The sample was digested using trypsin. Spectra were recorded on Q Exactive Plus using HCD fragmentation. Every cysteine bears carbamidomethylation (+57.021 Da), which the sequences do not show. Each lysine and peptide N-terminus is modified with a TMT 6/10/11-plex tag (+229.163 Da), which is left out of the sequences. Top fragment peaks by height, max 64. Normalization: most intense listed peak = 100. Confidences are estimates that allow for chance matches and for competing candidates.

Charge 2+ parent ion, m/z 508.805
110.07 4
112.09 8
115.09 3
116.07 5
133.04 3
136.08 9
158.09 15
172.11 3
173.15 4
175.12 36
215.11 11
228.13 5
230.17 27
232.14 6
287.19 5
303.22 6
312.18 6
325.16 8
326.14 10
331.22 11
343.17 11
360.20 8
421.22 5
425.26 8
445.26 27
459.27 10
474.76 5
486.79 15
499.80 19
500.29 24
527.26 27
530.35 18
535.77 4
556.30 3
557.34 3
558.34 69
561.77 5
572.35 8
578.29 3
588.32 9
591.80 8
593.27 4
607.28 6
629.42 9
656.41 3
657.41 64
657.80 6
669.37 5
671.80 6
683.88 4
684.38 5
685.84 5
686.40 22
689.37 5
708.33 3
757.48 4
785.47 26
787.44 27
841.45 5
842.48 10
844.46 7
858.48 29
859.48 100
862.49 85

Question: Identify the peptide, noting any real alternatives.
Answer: TNLVQGR (99%)

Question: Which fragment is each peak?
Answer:
immonium R-NH3	112.09
y1-NH3	158.09
y1	175.12
y2-NH3	215.11
int. NL	228.13
tag ion	230.17
y2	232.14
a1	303.22
b1	331.22
y3-NH3	343.17
y3	360.20
b2	445.26
y4	459.27
p-H2O 2+	499.80
p-NH3 2+	500.29
a3	530.35
b3	558.34
y5	572.35
a4	629.42
b4	657.41
y6-NH3	669.37
y6	686.40
a5	757.48
b5	785.47
Apparently also in the isolation window: GPGDREPDCETYLHR, 4+, precursor 508.49. Ions: y2 312.18, y3 425.26, b4 556.30, y4 588.32, y5 689.37